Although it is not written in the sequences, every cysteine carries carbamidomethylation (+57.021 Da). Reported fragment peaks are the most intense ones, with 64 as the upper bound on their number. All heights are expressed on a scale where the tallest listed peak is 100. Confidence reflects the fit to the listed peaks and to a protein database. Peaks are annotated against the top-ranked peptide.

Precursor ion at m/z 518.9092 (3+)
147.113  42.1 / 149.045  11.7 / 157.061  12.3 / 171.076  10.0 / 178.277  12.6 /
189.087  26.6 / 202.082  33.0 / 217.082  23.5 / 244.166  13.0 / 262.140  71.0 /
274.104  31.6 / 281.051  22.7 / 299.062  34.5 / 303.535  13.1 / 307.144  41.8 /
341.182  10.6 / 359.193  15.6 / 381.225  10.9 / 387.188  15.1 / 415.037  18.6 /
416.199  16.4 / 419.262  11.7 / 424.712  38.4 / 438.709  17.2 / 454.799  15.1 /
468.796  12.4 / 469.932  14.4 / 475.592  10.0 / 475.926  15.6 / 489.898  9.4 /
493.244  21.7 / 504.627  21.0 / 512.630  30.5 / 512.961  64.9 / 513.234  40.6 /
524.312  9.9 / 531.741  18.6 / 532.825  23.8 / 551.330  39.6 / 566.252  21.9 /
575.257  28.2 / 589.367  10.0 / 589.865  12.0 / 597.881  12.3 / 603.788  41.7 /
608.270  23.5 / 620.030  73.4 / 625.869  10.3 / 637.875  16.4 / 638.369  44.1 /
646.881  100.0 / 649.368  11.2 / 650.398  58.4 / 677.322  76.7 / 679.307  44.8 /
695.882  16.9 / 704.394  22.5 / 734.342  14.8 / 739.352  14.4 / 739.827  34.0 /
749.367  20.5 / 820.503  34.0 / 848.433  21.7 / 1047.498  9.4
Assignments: 147.11 is y1, 202.08 is b2, 274.10 is int ADS, 307.14 is y2, 438.71 is b7++, 489.90 is y12+++, 493.24 is y4, 513.23 is p-NH3+++, 531.74 is b9++, 566.25 is b10-H2O++, 575.26 is b10++, 603.79 is y10++, 608.27 is y5, 677.32 is y11++, 679.31 is y6, 734.34 is y12++, 739.35 is b6
First choice: SNFSRFHADSVCK
P(correct): 0.99
PTMs: only the fixed ones
Monoisotopic mass: 1553.7045 Da
Explained intensity: 31%
Measured neutral mass: 1553.706 Da
Residues whose order the peaks leave open: S4-F6

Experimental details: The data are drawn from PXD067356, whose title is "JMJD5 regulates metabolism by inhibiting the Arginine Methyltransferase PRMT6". Species in the dataset: Homo sapiens and Mus musculus. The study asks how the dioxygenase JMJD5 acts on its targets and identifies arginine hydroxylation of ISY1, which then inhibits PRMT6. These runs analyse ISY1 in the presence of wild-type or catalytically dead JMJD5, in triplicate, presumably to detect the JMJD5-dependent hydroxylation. Conditions of this sample: genotype: JMJD5 catalytically dead mutant. For digestion, trypsin was used. Peptides were fragmented with HCD and the spectra were recorded on Orbitrap Fusion Lumos.